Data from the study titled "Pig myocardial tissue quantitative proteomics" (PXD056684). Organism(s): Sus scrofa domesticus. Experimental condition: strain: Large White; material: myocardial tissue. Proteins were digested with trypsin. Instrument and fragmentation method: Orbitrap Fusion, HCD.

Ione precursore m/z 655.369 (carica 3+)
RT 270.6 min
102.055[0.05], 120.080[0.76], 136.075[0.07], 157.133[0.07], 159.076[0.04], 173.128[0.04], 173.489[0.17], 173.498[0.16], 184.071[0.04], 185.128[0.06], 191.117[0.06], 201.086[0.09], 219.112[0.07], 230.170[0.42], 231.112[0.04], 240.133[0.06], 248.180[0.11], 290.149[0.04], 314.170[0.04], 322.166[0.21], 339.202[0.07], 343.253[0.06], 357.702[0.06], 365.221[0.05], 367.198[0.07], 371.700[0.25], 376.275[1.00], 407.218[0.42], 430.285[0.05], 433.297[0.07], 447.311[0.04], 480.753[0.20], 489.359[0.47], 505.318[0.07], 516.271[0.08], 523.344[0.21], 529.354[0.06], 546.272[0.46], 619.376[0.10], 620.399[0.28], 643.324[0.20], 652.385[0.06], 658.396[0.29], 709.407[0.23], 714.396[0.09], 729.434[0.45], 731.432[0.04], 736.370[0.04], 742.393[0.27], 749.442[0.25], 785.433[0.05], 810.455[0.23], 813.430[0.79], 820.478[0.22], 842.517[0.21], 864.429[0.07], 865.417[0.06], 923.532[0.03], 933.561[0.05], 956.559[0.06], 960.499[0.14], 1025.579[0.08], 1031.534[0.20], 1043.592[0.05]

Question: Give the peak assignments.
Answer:
mz,ion
376.275,y1
489.359,y2
620.399,y3
749.442,y4
820.478,y5
933.561,y6
546.272,b3
643.324,b4
742.393,b5
813.430,b6
960.499,b7
1031.534,b8
731.432,y4-18
652.385,y10-18(2+)
714.396,a5
785.433,a6
157.133,int AL-28
185.128,int AL
191.117,int AF-28
201.086,int AE
219.112,int AF
290.149,int AFA
314.170,int LAE
102.055,E immonium
120.080,F immonium
230.170,tag ion

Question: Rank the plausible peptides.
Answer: (tmt)-SNDPVAFALAEMLK(tmt)
Posterior probability: 99%

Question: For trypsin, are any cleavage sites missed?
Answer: There are none.

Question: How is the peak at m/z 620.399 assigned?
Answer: The identity of the m/z 620.399 peak is y3: the last 3 residues (MLK), charge 1+.

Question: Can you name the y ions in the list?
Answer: y1, y2, y3, y4, y5 and y6.